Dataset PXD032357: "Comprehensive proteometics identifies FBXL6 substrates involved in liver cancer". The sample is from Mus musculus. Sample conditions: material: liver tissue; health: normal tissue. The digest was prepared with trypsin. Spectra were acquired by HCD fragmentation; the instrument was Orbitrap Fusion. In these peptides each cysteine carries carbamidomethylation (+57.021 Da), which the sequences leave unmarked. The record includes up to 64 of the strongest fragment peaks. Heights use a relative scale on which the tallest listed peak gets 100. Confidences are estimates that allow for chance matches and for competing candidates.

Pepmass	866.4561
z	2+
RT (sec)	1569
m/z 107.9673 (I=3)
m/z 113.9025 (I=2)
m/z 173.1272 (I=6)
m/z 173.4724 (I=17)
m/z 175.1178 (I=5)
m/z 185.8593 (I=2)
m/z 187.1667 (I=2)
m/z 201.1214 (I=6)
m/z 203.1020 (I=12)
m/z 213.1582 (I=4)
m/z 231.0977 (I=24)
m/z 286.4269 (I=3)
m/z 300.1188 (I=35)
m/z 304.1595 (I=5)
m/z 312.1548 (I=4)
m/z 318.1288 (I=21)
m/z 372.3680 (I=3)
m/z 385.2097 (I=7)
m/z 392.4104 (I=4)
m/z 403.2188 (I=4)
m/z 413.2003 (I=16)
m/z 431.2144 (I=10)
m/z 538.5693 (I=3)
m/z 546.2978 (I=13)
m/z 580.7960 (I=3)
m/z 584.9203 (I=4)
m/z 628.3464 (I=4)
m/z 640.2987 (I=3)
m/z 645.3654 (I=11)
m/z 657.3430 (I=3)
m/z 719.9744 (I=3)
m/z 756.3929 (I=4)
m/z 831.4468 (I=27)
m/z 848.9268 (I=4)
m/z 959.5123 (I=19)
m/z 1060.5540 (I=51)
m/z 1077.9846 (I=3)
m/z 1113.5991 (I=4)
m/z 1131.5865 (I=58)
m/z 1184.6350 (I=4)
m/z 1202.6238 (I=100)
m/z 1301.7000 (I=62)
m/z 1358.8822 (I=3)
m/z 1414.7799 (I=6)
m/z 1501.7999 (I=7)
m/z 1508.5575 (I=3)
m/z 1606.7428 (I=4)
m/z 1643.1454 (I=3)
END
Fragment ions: internal SI-CO 173.1272, y_1 175.1178, internal SI 201.1214, a_2 203.1020, internal IV 213.1582, b_2 231.0977, b_3-H2O 300.1188, y_2 304.1595, b_3 318.1288, a_4 403.2188, b_4-H2O 413.2003, b_4 431.2144, y_3 546.2978, y_4-NH3 628.3464, y_4 645.3654, y_5 831.4468, y_6 959.5123, y_7 1060.5540, y_8-H2O 1113.5991, y_8 1131.5865, y_9-H2O 1184.6350, y_9 1202.6238, y_10 1301.7000, y_11 1414.7799, y_12 1501.7999
Proposed peptide: TESIVAATQWVK(+114.04)ER [99%]
Modifications: a diglycine remnant of ubiquitin on K12 | Formula: C75H122N22O25 | Mass error: +1.4 ppm | Bond coverage: 12 of 13 | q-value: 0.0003 | Precursor neutral mass: 1730.898 Da | Order not fixed by the main ion series: T1-E2